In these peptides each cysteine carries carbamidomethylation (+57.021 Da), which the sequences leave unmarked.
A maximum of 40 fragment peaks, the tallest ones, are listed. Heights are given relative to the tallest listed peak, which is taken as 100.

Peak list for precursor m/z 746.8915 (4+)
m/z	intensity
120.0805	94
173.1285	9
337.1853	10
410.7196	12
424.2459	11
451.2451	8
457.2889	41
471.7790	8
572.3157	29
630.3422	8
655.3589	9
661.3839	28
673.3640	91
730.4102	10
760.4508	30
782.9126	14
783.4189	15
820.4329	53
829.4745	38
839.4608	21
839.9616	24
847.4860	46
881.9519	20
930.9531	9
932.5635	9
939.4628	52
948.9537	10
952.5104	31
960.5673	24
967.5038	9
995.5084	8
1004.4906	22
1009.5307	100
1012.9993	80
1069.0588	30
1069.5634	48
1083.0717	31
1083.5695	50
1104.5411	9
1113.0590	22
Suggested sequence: FRFPLVSIFDADRLPENFFTDGRPK
Probability: 99%
Modified residues: none | Chemical formula: C140H206N36O37 | Monoisotopic mass: 2983.5345 Da | Source protein: protein disulfide-isomerase (TGME49_224060, A0A125YVC1) | Protein positions: 318-342 | Taxon: Toxoplasma gondii | Precursor neutral mass: 2983.537 Da | Order not fixed by the main ion series: F1-F3, P4-L5, A11-R13, P15-E16, G22-K25
Marked peaks:
Imm-F	120.0805
y6++	337.1853
y7++	410.7196
b7++	424.2459
b3	451.2451
y4	457.2889
b8-H2O++	471.7790
y5	572.3157
y6-H2O	655.3589
b5	661.3839
y6	673.3640
b6	760.4508
b13++	782.9126
b13++ 13C	783.4189
y7	820.4329
b7-H2O	829.4745
b14++	839.4608
b14++ 13C	839.9616
b7	847.4860
y15++	881.9519
y16-NH3++	930.9531
y16++	939.4628
b16++	952.5104
b8	960.5673
y8	967.5038
y17-NH3++	1004.4906
b17++	1009.5307
y17++	1012.9993
b18++	1083.0717
b18++ 13C	1083.5695
y19-NH3++	1104.5411
y19++	1113.0590

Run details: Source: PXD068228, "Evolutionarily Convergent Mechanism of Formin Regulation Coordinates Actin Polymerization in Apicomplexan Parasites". Derived from Toxoplasma gondii ME49. Recorded for this sample: strain: ME49; extract: in-gel tryptic digest. Enzyme used for proteolysis: trypsin. Mass spectrometer used: Orbitrap Eclipse.